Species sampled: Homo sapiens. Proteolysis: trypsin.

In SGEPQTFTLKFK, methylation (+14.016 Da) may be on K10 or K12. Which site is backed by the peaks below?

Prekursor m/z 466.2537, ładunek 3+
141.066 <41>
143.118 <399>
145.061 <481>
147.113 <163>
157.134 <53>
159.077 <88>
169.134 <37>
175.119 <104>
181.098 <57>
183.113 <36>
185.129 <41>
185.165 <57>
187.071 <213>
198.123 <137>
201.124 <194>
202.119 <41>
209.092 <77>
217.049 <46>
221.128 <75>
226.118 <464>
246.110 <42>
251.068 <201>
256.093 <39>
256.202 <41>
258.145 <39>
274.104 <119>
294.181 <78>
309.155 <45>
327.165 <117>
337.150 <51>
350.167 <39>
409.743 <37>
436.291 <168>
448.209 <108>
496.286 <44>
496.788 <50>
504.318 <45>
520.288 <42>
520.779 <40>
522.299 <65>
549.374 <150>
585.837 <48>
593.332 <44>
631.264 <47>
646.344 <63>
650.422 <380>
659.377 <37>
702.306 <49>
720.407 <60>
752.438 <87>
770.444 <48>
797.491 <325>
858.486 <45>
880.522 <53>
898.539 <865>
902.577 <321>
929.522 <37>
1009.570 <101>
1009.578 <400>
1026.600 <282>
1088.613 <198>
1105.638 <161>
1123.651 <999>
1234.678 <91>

The modification must be on K10, not on K12, to fit y_1 at 147.113 and y_2 at 294.181. Position of the modification: K10. Written out: SGEPQTFTLK[Methyl]FK.

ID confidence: high
Fragment ions: 145.061 b_2, 147.113 y_1, 159.077 int GE-CO, 187.071 int GE, 198.123 int PQ-CO, 226.118 int PQ, 246.110 a_3, 256.093 b_3-H2O, 256.202 int LK[Methyl], 274.104 b_3, 294.181 y_2, 309.155 int PQT-H2O, 327.165 int PQT, 436.291 y_3, 504.318 int FTLK[Methyl], 549.374 y_4, 650.422 y_5, 797.491 y_6, 880.522 y_7-H2O, 898.539 y_7, 1009.570 y_8-NH3, 1026.600 y_8, 1105.638 y_9-H2O, 1123.651 y_9, 1234.678 y_10-H2O